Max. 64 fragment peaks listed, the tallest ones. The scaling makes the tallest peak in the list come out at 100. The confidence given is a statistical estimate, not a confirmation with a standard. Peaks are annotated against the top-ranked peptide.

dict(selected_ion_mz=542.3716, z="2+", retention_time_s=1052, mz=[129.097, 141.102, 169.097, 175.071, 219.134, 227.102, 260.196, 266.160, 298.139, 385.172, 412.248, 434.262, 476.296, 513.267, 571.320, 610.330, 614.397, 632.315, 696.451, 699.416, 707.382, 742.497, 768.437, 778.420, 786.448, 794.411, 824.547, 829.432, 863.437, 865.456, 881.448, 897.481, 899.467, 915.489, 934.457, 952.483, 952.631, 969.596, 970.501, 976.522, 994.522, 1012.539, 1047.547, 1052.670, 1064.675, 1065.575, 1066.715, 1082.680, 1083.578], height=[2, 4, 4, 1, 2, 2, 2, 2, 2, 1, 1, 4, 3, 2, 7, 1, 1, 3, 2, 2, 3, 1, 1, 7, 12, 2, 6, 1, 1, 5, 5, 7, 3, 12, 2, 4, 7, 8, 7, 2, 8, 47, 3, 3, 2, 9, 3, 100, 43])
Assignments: 260.196 (y2) | 696.451 (b6) | 824.547 (b7) | 952.631 (b8)
Best hit: RPKVSKKKL - 90%
Modified residues: none
Calculated monoisotopic mass: 1082.7288 Da
Precursor error: -0.1 ppm
Bonds covered: 3 of 8
Protein: Peptidyl-prolyl cis-trans isomerase FKBP11 (FKBP11, Q9NYL4)
Residues: 182-190
Taxon: Homo sapiens
Observed mass: 1082.729 Da
Order not shown by the fragments: R1-K6
Further peaks fit a co-eluting peptide: APESKHKSSL (2+), giving 169.097 (b2) | 219.134 (y2) | 298.139 (b3) | 385.172 (b4) | 434.262 (y4) | 513.267 (b5) | 571.320 (y5) | 699.416 (y6) | 778.420 (b7) | 786.448 (y7) | 865.456 (b8) | 915.489 (y8) | 952.483 (b9) | 1012.539 (y9)

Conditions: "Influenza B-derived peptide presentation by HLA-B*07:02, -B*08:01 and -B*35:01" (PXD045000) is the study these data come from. Sample from Homo sapiens. Experimental condition: strain: C1R.B*07:02; material: B-lymphoblastoid cells; genotype: transfected with HLA-B*07:02; treatment: uninfected; extract: HLA class I peptides immunopurified with W6/32 antibody; fraction: pool 5. Prep note: protease digestion skipped. Analysis was carried out on Q Exactive.